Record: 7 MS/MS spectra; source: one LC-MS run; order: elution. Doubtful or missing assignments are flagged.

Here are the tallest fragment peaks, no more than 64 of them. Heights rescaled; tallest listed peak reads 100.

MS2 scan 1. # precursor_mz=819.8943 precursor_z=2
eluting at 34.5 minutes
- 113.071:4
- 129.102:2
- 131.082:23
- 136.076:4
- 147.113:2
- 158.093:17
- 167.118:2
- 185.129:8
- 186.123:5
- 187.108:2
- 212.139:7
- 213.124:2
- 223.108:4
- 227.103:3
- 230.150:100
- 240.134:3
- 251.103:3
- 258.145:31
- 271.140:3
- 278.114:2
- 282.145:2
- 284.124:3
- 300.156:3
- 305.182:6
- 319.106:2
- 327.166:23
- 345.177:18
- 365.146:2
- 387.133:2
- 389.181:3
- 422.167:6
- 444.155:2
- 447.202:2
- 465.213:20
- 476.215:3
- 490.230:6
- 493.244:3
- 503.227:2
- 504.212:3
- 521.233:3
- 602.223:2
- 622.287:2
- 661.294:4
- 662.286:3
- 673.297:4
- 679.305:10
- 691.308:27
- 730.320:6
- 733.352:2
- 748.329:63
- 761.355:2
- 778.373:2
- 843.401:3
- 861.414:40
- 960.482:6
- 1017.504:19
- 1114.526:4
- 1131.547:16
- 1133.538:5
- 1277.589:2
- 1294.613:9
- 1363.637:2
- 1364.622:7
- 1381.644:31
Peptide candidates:
1) [+57.0215]-TVSYNGVLGPEC[+57.0215]GTK	50%
Neutral mass: 1637.774 Da
Peak labels:
- 113.071:4 [n/a]
- 129.102:2 [y1-H2O]
- 131.082:23 [a1]
- 136.076:4 [immonium Y]
- 147.113:2 [y1]
- 158.093:17 [n/a]
- 167.118:2 [n/a]
- 185.129:8 [n/a]
- 186.123:5 [n/a]
- 187.108:2 [VS internal]
- 212.139:7 [n/a]
- 213.124:2 [n/a]
- 223.108:4 [SY-CO internal]
- 227.103:3 [PE internal]
- 230.150:100 [a2]
- 240.134:3 [b2-H2O]
- 251.103:3 [SY internal]
- 258.145:31 [b2]
- 271.140:3 [NGV internal]
- 278.114:2 [YN internal]
- 282.145:2 [n/a]
- 284.124:3 [GPE internal]
- 300.156:3 [n/a]
- 305.182:6 [y3]
- 319.106:2 [C[+57.0215]GT internal]
- 327.166:23 [b3-H2O]
- 345.177:18 [b3]
- 365.146:2 [SYN internal]
- 387.133:2 [PEC[+57.0215] internal]
- 389.181:3 [n/a]
- 422.167:6 [SYNG internal]
- 444.155:2 [GPEC[+57.0215] internal]
- 447.202:2 [y4-H2O]
- 465.213:20 [y4]
- 476.215:3 [n/a]
- 490.230:6 [b4-H2O]
- 493.244:3 [n/a]
- 503.227:2 [n/a]
- 504.212:3 [n/a]
- 521.233:3 [n/a]
- 602.223:2 [n/a]
- 622.287:2 [b5]
- 661.294:4 [b6-H2O]
- 662.286:3 [n/a]
- 673.297:4 [y6-H2O]
- 679.305:10 [b6]
- 691.308:27 [y6]
- 730.320:6 [y7-H2O]
- 733.352:2 [n/a]
- 748.329:63 [y7]
- 761.355:2 [n/a]
- 778.373:2 [b7]
- 843.401:3 [y8-H2O]
- 861.414:40 [y8]
- 960.482:6 [y9]
- 1017.504:19 [y10]
- 1114.526:4 [y11-NH3]
- 1131.547:16 [y11]
- 1133.538:5 [n/a]
- 1277.589:2 [y12-NH3]
- 1294.613:9 [y12]
- 1363.637:2 [y13-H2O]
- 1364.622:7 [y13-NH3]
- 1381.644:31 [y13]

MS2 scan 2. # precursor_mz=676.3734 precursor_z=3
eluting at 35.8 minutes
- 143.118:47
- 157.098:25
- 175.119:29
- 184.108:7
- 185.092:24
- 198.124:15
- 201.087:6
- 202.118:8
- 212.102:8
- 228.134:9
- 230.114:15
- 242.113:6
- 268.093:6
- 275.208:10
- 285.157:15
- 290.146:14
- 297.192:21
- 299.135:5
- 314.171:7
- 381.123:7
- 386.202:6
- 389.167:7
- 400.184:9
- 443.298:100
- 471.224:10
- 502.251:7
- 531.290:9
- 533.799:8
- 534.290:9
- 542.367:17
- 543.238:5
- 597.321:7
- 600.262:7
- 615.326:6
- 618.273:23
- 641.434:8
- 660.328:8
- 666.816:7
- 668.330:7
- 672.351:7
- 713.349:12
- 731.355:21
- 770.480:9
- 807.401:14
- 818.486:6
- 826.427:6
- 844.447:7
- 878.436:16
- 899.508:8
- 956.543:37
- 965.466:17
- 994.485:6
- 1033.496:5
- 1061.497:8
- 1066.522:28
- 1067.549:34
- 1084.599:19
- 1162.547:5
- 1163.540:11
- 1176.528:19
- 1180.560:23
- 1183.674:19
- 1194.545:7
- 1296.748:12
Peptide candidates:
1) [+57.0215]-ATSTAELLVQGEEVVPAKK	70%
Neutral mass: 2026.098 Da
Peak labels:
- 143.118:47 [n/a]
- 157.098:25 [n/a]
- 175.119:29 [n/a]
- 184.108:7 [n/a]
- 185.092:24 [n/a]
- 198.124:15 [n/a]
- 201.087:6 [AE internal]
- 202.118:8 [a2]
- 212.102:8 [b2-H2O]
- 228.134:9 [VQ internal]
- 230.114:15 [b2]
- 242.113:6 [n/a]
- 268.093:6 [n/a]
- 275.208:10 [y2]
- 285.157:15 [VQG internal]
- 290.146:14 [n/a]
- 297.192:21 [PAK internal]
- 299.135:5 [b3-H2O]
- 314.171:7 [AEL internal]
- 381.123:7 [n/a]
- 386.202:6 [n/a]
- 389.167:7 [STAE internal]
- 400.184:9 [b4-H2O]
- 443.298:100 [y4]
- 471.224:10 [b5-H2O]
- 502.251:7 [n/a]
- 531.290:9 [n/a]
- 533.799:8 [y10-H2O^2]
- 534.290:9 [y10-NH3^2]
- 542.367:17 [y5]
- 543.238:5 [n/a]
- 597.321:7 [n/a]
- 600.262:7 [b6-H2O]
- 615.326:6 [n/a]
- 618.273:23 [b6]
- 641.434:8 [y6]
- 660.328:8 [n/a]
- 666.816:7 [n/a]
- 668.330:7 [n/a]
- 672.351:7 [n/a]
- 713.349:12 [b7-H2O]
- 731.355:21 [b7]
- 770.480:9 [y7]
- 807.401:14 [n/a]
- 818.486:6 [n/a]
- 826.427:6 [b8-H2O]
- 844.447:7 [b8]
- 878.436:16 [n/a]
- 899.508:8 [n/a]
- 956.543:37 [y9]
- 965.466:17 [n/a]
- 994.485:6 [n/a]
- 1033.496:5 [n/a]
- 1061.497:8 [n/a]
- 1066.522:28 [n/a]
- 1067.549:34 [n/a]
- 1084.599:19 [y10]
- 1162.547:5 [n/a]
- 1163.540:11 [n/a]
- 1176.528:19 [n/a]
- 1180.560:23 [n/a]
- 1183.674:19 [y11]
- 1194.545:7 [n/a]
- 1296.748:12 [y12]

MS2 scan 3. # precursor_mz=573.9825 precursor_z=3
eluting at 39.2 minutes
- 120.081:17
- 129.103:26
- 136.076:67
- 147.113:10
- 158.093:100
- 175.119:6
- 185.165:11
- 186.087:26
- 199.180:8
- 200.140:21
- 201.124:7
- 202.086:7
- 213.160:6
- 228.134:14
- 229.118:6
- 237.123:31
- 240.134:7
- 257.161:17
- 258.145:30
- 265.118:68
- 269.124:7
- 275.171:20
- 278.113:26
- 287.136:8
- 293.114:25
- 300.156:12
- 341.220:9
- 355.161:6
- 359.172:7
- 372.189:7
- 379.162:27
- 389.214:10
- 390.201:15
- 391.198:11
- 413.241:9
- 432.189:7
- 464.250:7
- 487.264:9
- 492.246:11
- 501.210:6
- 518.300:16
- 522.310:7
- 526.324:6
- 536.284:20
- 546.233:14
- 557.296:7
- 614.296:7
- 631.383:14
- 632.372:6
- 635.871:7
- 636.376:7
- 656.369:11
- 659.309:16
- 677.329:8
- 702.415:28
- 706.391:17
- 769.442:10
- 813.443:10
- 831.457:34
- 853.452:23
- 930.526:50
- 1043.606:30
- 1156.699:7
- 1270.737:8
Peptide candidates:
1) [+57.0215]-GATYNIIVEALKDQK	65%
Neutral mass: 1718.926 Da
Peak labels:
- 120.081:17 [n/a]
- 129.103:26 [y1-H2O]
- 136.076:67 [immonium Y]
- 147.113:10 [y1]
- 158.093:100 [a2]
- 175.119:6 [n/a]
- 185.165:11 [IV-CO internal]
- 186.087:26 [b2]
- 199.180:8 [n/a]
- 200.140:21 [NI-CO internal]
- 201.124:7 [VE-CO internal]
- 202.086:7 [n/a]
- 213.160:6 [IV internal]
- 228.134:14 [NI internal]
- 229.118:6 [VE internal]
- 237.123:31 [TY-CO internal]
- 240.134:7 [n/a]
- 257.161:17 [y2-H2O]
- 258.145:30 [y2-NH3]
- 265.118:68 [TY internal]
- 269.124:7 [b3-H2O]
- 275.171:20 [y2]
- 278.113:26 [YN internal]
- 287.136:8 [b3]
- 293.114:25 [n/a]
- 300.156:12 [VEA internal]
- 341.220:9 [NII internal]
- 355.161:6 [n/a]
- 359.172:7 [n/a]
- 372.189:7 [y3-H2O]
- 379.162:27 [TYN internal]
- 389.214:10 [n/a]
- 390.201:15 [y3]
- 391.198:11 [YNI internal]
- 413.241:9 [IVEA internal]
- 432.189:7 [b4-H2O]
- 464.250:7 [n/a]
- 487.264:9 [n/a]
- 492.246:11 [TYNI internal]
- 501.210:6 [n/a]
- 518.300:16 [y4]
- 522.310:7 [y9^2]
- 526.324:6 [n/a]
- 536.284:20 [n/a]
- 546.233:14 [b5-H2O]
- 557.296:7 [n/a]
- 614.296:7 [n/a]
- 631.383:14 [y5]
- 632.372:6 [n/a]
- 635.871:7 [y11^2]
- 636.376:7 [y11^2 iso1]
- 656.369:11 [n/a]
- 659.309:16 [b6-H2O]
- 677.329:8 [b6]
- 702.415:28 [y6]
- 706.391:17 [n/a]
- 769.442:10 [n/a]
- 813.443:10 [y7-H2O]
- 831.457:34 [y7]
- 853.452:23 [n/a]
- 930.526:50 [y8]
- 1043.606:30 [y9]
- 1156.699:7 [y10]
- 1270.737:8 [y11]

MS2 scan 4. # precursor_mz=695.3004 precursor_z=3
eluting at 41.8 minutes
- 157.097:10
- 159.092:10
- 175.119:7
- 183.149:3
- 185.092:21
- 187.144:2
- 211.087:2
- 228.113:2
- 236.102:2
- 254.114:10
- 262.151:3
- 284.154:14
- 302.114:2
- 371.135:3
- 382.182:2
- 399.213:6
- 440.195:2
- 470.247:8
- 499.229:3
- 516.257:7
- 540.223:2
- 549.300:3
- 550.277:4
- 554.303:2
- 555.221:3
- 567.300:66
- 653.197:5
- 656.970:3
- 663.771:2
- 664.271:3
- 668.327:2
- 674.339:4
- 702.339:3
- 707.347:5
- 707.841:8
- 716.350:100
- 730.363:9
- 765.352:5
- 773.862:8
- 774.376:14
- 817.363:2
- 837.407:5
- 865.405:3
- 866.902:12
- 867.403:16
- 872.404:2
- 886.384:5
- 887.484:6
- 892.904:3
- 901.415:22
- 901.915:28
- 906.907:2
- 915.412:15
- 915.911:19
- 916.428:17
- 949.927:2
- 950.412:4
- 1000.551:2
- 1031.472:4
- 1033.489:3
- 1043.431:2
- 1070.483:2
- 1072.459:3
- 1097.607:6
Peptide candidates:
1) SPS[+79.9663]WDPFRDWYPAHSR	99%
Neutral mass: 2082.879 Da; Order not shown by the fragments: S1-P2, P6-R8, D9-W10
Peak labels:
- 157.097:10 [a2]
- 159.092:10 [immonium W]
- 175.119:7 [y1]
- 183.149:3 [n/a]
- 185.092:21 [b2]
- 187.144:2 [n/a]
- 211.087:2 [n/a]
- 228.113:2 [n/a]
- 236.102:2 [n/a]
- 254.114:10 [b3-H3PO4]
- 262.151:3 [y2]
- 284.154:14 [y5^2]
- 302.114:2 [WD internal]
- 371.135:3 [n/a]
- 382.182:2 [y3-NH3]
- 399.213:6 [y3]
- 440.195:2 [b4-H3PO4]
- 470.247:8 [y4]
- 499.229:3 [n/a]
- 516.257:7 [DPFR internal]
- 540.223:2 [n/a]
- 549.300:3 [n/a]
- 550.277:4 [y5-NH3]
- 554.303:2 [n/a]
- 555.221:3 [b5-H3PO4]
- 567.300:66 [y5]
- 653.197:5 [b5]
- 656.970:3 [n/a]
- 663.771:2 [n/a]
- 664.271:3 [n/a]
- 668.327:2 [n/a]
- 674.339:4 [n/a]
- 702.339:3 [PFRDW internal]
- 707.347:5 [y11-H2O^2]
- 707.841:8 [y11-NH3^2]
- 716.350:100 [y11^2]
- 730.363:9 [y6]
- 765.352:5 [y12-NH3^2]
- 773.862:8 [y12^2]
- 774.376:14 [n/a]
- 817.363:2 [n/a]
- 837.407:5 [n/a]
- 865.405:3 [PFRDWY internal]
- 866.902:12 [y13^2]
- 867.403:16 [y13^2 iso1]
- 872.404:2 [n/a]
- 886.384:5 [n/a]
- 887.484:6 [n/a]
- 892.904:3 [n/a]
- 901.415:22 [y14-H3PO4^2]
- 901.915:28 [y14-H3PO4^2 iso1]
- 906.907:2 [n/a]
- 915.412:15 [n/a]
- 915.911:19 [n/a]
- 916.428:17 [n/a]
- 949.927:2 [n/a]
- 950.412:4 [n/a]
- 1000.551:2 [n/a]
- 1031.472:4 [y8]
- 1033.489:3 [n/a]
- 1043.431:2 [n/a]
- 1070.483:2 [n/a]
- 1072.459:3 [n/a]
- 1097.607:6 [n/a]

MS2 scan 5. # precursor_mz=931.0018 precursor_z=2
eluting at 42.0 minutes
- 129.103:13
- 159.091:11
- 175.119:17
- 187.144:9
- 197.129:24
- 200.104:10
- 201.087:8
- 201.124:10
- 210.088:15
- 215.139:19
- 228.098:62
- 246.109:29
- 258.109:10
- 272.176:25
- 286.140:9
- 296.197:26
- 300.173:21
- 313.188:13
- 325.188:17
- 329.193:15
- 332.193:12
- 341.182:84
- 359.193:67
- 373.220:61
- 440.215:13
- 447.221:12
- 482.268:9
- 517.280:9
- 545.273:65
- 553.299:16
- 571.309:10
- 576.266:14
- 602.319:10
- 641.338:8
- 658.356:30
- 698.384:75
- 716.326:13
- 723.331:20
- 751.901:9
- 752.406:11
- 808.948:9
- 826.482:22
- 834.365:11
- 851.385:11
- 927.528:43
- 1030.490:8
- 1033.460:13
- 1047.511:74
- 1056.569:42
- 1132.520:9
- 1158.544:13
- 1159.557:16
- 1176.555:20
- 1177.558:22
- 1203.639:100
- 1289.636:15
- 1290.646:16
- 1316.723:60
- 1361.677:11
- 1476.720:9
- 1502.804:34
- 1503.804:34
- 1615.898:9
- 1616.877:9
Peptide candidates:
1) [+57.0215]-STLWLFETKPLDTPR	75%
Neutral mass: 1859.989 Da
Peak labels:
- 129.103:13 [n/a]
- 159.091:11 [immonium W]
- 175.119:17 [y1]
- 187.144:9 [TL-CO internal]
- 197.129:24 [TL-H2O internal]
- 200.104:10 [n/a]
- 201.087:8 [n/a]
- 201.124:10 [n/a]
- 210.088:15 [n/a]
- 215.139:19 [TL internal]
- 228.098:62 [b2-H2O]
- 246.109:29 [b2]
- 258.109:10 [n/a]
- 272.176:25 [y2]
- 286.140:9 [n/a]
- 296.197:26 [n/a]
- 300.173:21 [LW internal]
- 313.188:13 [n/a]
- 325.188:17 [n/a]
- 329.193:15 [n/a]
- 332.193:12 [n/a]
- 341.182:84 [b3-H2O]
- 359.193:67 [b3]
- 373.220:61 [y3]
- 440.215:13 [n/a]
- 447.221:12 [n/a]
- 482.268:9 [n/a]
- 517.280:9 [a4]
- 545.273:65 [b4]
- 553.299:16 [n/a]
- 571.309:10 [n/a]
- 576.266:14 [n/a]
- 602.319:10 [y10^2]
- 641.338:8 [n/a]
- 658.356:30 [b5]
- 698.384:75 [y6]
- 716.326:13 [n/a]
- 723.331:20 [n/a]
- 751.901:9 [y12^2]
- 752.406:11 [y12^2 iso1]
- 808.948:9 [n/a]
- 826.482:22 [y7]
- 834.365:11 [n/a]
- 851.385:11 [n/a]
- 927.528:43 [y8]
- 1030.490:8 [n/a]
- 1033.460:13 [n/a]
- 1047.511:74 [n/a]
- 1056.569:42 [y9]
- 1132.520:9 [n/a]
- 1158.544:13 [n/a]
- 1159.557:16 [n/a]
- 1176.555:20 [n/a]
- 1177.558:22 [n/a]
- 1203.639:100 [y10]
- 1289.636:15 [n/a]
- 1290.646:16 [n/a]
- 1316.723:60 [y11]
- 1361.677:11 [n/a]
- 1476.720:9 [n/a]
- 1502.804:34 [y12]
- 1503.804:34 [y12 iso1]
- 1615.898:9 [y13]
- 1616.877:9 [n/a]

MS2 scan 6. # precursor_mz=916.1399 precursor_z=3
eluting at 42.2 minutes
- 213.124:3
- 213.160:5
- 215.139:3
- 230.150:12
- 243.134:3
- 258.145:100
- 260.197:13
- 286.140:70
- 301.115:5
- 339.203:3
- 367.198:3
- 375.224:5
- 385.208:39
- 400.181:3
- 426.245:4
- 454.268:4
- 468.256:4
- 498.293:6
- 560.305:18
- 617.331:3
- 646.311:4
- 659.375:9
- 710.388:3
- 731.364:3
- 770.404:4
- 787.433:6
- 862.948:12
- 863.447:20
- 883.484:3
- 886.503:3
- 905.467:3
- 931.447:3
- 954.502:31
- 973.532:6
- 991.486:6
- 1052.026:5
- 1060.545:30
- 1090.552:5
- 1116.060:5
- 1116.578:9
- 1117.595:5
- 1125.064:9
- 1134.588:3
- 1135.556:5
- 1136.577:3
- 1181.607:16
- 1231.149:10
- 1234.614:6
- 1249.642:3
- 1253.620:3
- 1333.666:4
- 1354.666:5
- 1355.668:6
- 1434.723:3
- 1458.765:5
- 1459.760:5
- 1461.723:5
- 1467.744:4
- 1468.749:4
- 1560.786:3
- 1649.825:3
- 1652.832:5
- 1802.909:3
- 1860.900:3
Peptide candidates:
1) [+57.0215]-DLVIEPDVRPGFNTYSVQVGQDLK	70%
Neutral mass: 2745.398 Da
Peak labels:
- 213.124:3 [n/a]
- 213.160:5 [LV internal]
- 215.139:3 [IE-CO internal]
- 230.150:12 [n/a]
- 243.134:3 [IE internal]
- 258.145:100 [a2]
- 260.197:13 [y2]
- 286.140:70 [b2]
- 301.115:5 [GQD internal]
- 339.203:3 [n/a]
- 367.198:3 [b3-H2O]
- 375.224:5 [y3]
- 385.208:39 [b3]
- 400.181:3 [VGQD internal]
- 426.245:4 [n/a]
- 454.268:4 [n/a]
- 468.256:4 [PDVR internal]
- 498.293:6 [b4]
- 560.305:18 [y5]
- 617.331:3 [n/a]
- 646.311:4 [n/a]
- 659.375:9 [y6]
- 710.388:3 [n/a]
- 731.364:3 [n/a]
- 770.404:4 [y7-NH3]
- 787.433:6 [y7]
- 862.948:12 [n/a]
- 863.447:20 [n/a]
- 883.484:3 [n/a]
- 886.503:3 [y8]
- 905.467:3 [n/a]
- 931.447:3 [n/a]
- 954.502:31 [y17^2]
- 973.532:6 [y9]
- 991.486:6 [n/a]
- 1052.026:5 [y19-NH3^2]
- 1060.545:30 [y19^2]
- 1090.552:5 [n/a]
- 1116.060:5 [y20-H2O^2]
- 1116.578:9 [n/a]
- 1117.595:5 [n/a]
- 1125.064:9 [y20^2]
- 1134.588:3 [n/a]
- 1135.556:5 [n/a]
- 1136.577:3 [n/a]
- 1181.607:16 [y21^2]
- 1231.149:10 [y22^2]
- 1234.614:6 [n/a]
- 1249.642:3 [n/a]
- 1253.620:3 [n/a]
- 1333.666:4 [y12-H2O]
- 1354.666:5 [n/a]
- 1355.668:6 [n/a]
- 1434.723:3 [n/a]
- 1458.765:5 [n/a]
- 1459.760:5 [n/a]
- 1461.723:5 [n/a]
- 1467.744:4 [n/a]
- 1468.749:4 [n/a]
- 1560.786:3 [n/a]
- 1649.825:3 [n/a]
- 1652.832:5 [y15]
- 1802.909:3 [n/a]
- 1860.900:3 [b16]

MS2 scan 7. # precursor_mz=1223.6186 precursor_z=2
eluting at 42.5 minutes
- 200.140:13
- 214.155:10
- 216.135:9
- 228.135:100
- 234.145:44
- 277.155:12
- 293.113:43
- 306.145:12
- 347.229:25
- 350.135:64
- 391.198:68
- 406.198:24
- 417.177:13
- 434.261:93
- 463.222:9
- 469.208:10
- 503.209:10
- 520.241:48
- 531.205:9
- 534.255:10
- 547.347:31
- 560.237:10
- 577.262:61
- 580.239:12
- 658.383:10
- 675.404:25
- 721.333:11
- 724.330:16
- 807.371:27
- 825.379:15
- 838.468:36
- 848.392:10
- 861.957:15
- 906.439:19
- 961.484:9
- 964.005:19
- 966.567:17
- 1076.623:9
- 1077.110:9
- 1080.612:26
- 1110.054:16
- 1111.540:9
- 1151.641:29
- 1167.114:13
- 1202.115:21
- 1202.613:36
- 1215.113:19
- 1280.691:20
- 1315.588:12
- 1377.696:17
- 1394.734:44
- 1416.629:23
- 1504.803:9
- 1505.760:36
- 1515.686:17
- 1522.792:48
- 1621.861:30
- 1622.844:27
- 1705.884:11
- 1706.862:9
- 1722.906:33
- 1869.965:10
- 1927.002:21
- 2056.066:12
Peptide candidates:
1) [+43.0058]-AIYEGFTVQNEANKYQISLSK	90%
Neutral mass: 2445.223 Da; Order not shown by the fragments: A1-I2, S20-K21
Peak labels:
- 200.140:13 [a2]
- 214.155:10 [n/a]
- 216.135:9 [y2-H2O]
- 228.135:100 [b2]
- 234.145:44 [y2]
- 277.155:12 [IY internal]
- 293.113:43 [YE internal]
- 306.145:12 [GFT internal]
- 347.229:25 [y3]
- 350.135:64 [YEG internal]
- 391.198:68 [b3]
- 406.198:24 [IYE internal]
- 417.177:13 [n/a]
- 434.261:93 [y4]
- 463.222:9 [IYEG internal]
- 469.208:10 [n/a]
- 503.209:10 [n/a]
- 520.241:48 [b4]
- 531.205:9 [n/a]
- 534.255:10 [n/a]
- 547.347:31 [y5]
- 560.237:10 [n/a]
- 577.262:61 [b5]
- 580.239:12 [n/a]
- 658.383:10 [y6-NH3]
- 675.404:25 [y6]
- 721.333:11 [n/a]
- 724.330:16 [b6]
- 807.371:27 [b7-H2O]
- 825.379:15 [b7]
- 838.468:36 [y7]
- 848.392:10 [n/a]
- 861.957:15 [y15^2]
- 906.439:19 [b8-H2O]
- 961.484:9 [n/a]
- 964.005:19 [y17^2]
- 966.567:17 [y8]
- 1076.623:9 [n/a]
- 1077.110:9 [n/a]
- 1080.612:26 [y9]
- 1110.054:16 [y19^2]
- 1111.540:9 [n/a]
- 1151.641:29 [y10]
- 1167.114:13 [n/a]
- 1202.115:21 [n/a]
- 1202.613:36 [n/a]
- 1215.113:19 [parent-NH3^2]
- 1280.691:20 [y11]
- 1315.588:12 [n/a]
- 1377.696:17 [y12-NH3]
- 1394.734:44 [y12]
- 1416.629:23 [n/a]
- 1504.803:9 [n/a]
- 1505.760:36 [y13-NH3]
- 1515.686:17 [n/a]
- 1522.792:48 [y13]
- 1621.861:30 [y14]
- 1622.844:27 [n/a]
- 1705.884:11 [y15-NH3]
- 1706.862:9 [n/a]
- 1722.906:33 [y15]
- 1869.965:10 [y16]
- 1927.002:21 [y17]
- 2056.066:12 [n/a]

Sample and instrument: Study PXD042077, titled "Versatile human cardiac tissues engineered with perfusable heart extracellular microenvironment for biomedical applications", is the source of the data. The sample analysed here came from Sus scrofa domesticus. Decellularized porcine heart extracellular matrix (HEM) hydrogel, used as a scaffold for engineered human cardiac tissues, was profiled by bottom-up proteomics. The design tests reproducibility across production batches from one donor (A#1–A#3) and across different donor hearts (A, B, C). The peptides come from proteins digested with trypsin. Instrument: Q Exactive HF, HCD.